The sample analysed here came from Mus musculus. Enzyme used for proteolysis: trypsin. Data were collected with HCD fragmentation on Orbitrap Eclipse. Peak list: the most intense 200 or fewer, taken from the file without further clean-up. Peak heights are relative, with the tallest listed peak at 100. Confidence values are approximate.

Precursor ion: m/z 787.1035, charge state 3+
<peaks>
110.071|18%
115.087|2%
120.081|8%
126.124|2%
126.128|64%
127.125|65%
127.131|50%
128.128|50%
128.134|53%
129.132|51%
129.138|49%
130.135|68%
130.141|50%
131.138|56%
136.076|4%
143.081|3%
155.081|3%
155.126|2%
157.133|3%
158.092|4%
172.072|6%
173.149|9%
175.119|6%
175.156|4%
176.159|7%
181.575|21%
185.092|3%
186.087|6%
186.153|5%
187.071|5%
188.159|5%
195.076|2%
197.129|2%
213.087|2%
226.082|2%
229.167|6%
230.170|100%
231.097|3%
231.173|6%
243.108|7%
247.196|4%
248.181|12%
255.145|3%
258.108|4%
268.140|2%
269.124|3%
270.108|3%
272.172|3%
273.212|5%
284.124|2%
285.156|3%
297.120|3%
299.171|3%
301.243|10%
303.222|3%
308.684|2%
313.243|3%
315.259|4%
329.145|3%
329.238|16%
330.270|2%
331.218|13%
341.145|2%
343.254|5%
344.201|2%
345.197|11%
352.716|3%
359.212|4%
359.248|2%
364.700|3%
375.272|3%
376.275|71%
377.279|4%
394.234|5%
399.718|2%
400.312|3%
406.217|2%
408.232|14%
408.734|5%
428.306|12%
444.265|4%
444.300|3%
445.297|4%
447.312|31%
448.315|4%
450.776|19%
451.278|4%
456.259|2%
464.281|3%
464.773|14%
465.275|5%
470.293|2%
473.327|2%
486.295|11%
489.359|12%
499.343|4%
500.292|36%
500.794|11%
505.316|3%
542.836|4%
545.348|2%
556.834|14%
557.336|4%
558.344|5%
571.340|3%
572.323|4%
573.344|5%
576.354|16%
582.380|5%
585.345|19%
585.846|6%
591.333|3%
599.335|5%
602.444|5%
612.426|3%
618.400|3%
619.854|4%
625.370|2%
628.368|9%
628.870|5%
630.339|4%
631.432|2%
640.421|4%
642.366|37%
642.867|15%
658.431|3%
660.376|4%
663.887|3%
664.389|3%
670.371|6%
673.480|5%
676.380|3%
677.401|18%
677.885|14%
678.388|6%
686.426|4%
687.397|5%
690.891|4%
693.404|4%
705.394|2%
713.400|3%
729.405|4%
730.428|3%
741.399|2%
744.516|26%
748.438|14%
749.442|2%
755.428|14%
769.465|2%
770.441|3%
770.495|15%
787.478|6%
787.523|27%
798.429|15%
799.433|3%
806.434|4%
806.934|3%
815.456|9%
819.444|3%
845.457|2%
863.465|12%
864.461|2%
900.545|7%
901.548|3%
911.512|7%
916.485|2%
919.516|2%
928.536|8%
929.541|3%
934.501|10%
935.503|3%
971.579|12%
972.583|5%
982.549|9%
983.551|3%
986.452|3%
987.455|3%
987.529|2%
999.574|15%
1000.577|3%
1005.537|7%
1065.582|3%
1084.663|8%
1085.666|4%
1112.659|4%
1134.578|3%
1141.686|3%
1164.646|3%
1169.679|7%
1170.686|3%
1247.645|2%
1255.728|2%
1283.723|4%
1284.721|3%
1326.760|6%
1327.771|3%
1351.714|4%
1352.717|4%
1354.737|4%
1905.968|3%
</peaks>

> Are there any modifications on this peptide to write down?
Reportable modification: yes; a TMT 6/10/11-plex tag on the N-terminus and a TMT 6/10/11-plex tag on K19.

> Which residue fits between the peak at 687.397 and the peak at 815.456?
The interval measures 128.059 and matches glutamine (Q), residue mass 128.059.

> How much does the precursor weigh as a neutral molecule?
2358.289 Da, obtained as 3 × (m/z − 1.00728).

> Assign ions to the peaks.
376.275,y1
447.312,y2
576.354,y3
677.401,y4
748.438,y5
863.465,y6
934.501,y7
1005.537,y8
1247.645,y11
331.218,b1
308.684,b3++
687.397,b4
344.201,b4++
815.456,b5
408.232,b5++
928.536,b6
464.773,b6++
999.574,b7
500.292,b7++
1112.659,b8
556.834,b8++
1169.679,b9
585.345,b9++
1283.723,b10
642.366,b10++
677.885,b11++
713.400,b12++
806.434,b14++
359.248,y1-NH3
558.344,y3-H2O
660.376,y4-NH3
730.428,y5-H2O
845.457,y6-H2O
916.485,y7-H2O
987.529,y8-H2O
470.293,b2-NH3
599.335,b3-NH3
670.371,b4-NH3
798.429,b5-NH3
399.718,b5-NH3++
911.512,b6-NH3
456.259,b6-NH3++
982.549,b7-NH3
303.222,a1
900.545,a6
971.579,a7
1084.663,a8
1141.686,a9
1255.728,a10
115.087,internal-AA-CO
143.081,internal-AA
158.092,internal-NA-CO
172.072,internal-GN
186.087,internal-NA
187.071,internal-AD
213.087,internal-TE-H2O
231.097,internal-TE
243.108,internal-GNA
258.108,internal-AAD
285.156,internal-LGN
329.145,internal-EAQ
230.170,intact tag
126.124,reporter ion
126.128,reporter ion
127.125,reporter ion
127.131,reporter ion
128.128,reporter ion
128.134,reporter ion
129.132,reporter ion
129.138,reporter ion
130.135,reporter ion
130.141,reporter ion
131.138,reporter ion
231.173,intact tag M+1
377.279,y1 M+1
408.734,b5++ M+1
448.315,y2 M+1
465.275,b6++ M+1
500.794,b7++ M+1
557.336,b8++ M+1
585.846,b9++ M+1
642.867,b10++ M+1
678.388,b11++ M+1
749.442,y5 M+1
799.433,b5-NH3 M+1
806.934,b14++ M+1
864.461,y6 M+1
901.548,a6 M+1
929.541,b6 M+1
935.503,y7 M+1
972.583,a7 M+1
983.551,b7-NH3 M+1
1000.577,b7 M+1
1085.666,a8 M+1
1170.686,b9 M+1
1284.721,b10 M+1

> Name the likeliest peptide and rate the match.
(+229.16)-TREAQLALGNAAADATEAK(+229.16)
Conf.: almost certain, 99%

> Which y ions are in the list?
y1, y2, y3, y4, y5, y6, y7, y8 and y11.

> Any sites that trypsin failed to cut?
missed=1; after R2.